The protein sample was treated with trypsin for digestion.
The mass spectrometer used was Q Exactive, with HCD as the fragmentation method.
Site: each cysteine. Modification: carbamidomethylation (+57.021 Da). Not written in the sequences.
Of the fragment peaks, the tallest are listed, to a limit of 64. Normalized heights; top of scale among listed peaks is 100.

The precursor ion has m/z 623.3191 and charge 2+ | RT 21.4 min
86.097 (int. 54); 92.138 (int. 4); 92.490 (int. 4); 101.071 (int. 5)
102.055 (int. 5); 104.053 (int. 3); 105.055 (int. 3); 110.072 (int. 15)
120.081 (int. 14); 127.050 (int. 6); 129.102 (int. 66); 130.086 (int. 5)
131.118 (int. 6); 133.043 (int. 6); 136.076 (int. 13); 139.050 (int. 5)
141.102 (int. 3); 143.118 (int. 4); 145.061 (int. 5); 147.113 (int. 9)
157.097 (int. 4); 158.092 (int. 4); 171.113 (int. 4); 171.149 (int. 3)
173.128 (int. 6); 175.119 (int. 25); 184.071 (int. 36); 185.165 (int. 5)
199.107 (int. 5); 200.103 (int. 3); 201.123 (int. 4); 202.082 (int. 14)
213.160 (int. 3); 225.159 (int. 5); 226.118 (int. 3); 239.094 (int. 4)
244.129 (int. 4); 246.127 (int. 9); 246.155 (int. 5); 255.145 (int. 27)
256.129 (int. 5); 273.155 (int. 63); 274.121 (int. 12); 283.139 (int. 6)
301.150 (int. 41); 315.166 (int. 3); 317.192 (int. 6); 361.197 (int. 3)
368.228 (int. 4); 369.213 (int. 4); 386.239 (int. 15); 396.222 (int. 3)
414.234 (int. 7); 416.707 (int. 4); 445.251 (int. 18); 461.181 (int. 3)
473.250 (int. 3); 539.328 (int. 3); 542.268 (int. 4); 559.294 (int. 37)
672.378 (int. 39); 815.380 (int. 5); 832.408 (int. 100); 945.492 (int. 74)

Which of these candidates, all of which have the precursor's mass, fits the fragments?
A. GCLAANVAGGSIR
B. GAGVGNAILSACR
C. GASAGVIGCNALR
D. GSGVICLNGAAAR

Candidate D. Matching b and y ions: 1 for A, 2 for B, 2 for C and 14 for D.

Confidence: fairly confident
Marked peaks:
ion	m/z
immonium L/I	86.097
b2-H2O	127.050
int. GV-CO	129.102
immonium C(cam)	133.043
b2	145.061
int. GV	157.097
y1-NH3	158.092
y1	175.119
b3-H2O	184.071
int. VI-CO	185.165
int. GAA	200.103
b3	202.082
int. VI	213.160
int. SGV-H2O	226.118
int. SGV	244.129
int. IC-CO	246.127
y2	246.155
a4	273.155
int. IC	274.121
b4-H2O	283.139
b4	301.150
y3	317.192
a5	386.239
b5-H2O	396.222
b5	414.234
y8^2+	416.707
y5	445.251
y9^2+	473.250
y6-NH3	542.268
y6	559.294
y7	672.378
y8-NH3	815.380
y8	832.408
y9	945.492